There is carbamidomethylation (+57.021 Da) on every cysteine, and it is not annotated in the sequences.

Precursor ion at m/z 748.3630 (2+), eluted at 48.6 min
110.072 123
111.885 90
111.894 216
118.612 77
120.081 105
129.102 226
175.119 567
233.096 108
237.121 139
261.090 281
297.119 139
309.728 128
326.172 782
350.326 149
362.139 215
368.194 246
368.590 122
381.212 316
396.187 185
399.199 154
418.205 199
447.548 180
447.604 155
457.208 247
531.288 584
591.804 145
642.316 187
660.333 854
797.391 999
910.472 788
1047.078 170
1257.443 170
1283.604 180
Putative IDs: {"(pyro)-QLTMELHELQDR": 0.99}
Modified residues: cyclisation to pyroglutamate on the N-terminus
Formula: C63H102N18O22S
Mass error: -1.5 ppm
Intensity explained: 66%
Protein: Trafficking kinesin-binding protein 2 (TRAK2, O60296)
Organism: Homo sapiens
Measured neutral mass: 1494.711 Da
Assignments:
175.119 y1+
418.205 y3+
531.288 y4+
660.333 y5+
797.391 y6+
399.199 y6++
910.472 y7+
326.172 b3+
457.208 b4+
642.316 y5-H2O+
233.096 int. TM
261.090 int. ME
362.139 int. TME
110.072 immonium H

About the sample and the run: Species sampled: Homo sapiens. For digestion, trypsin was used. The peptide ions were fragmented by HCD.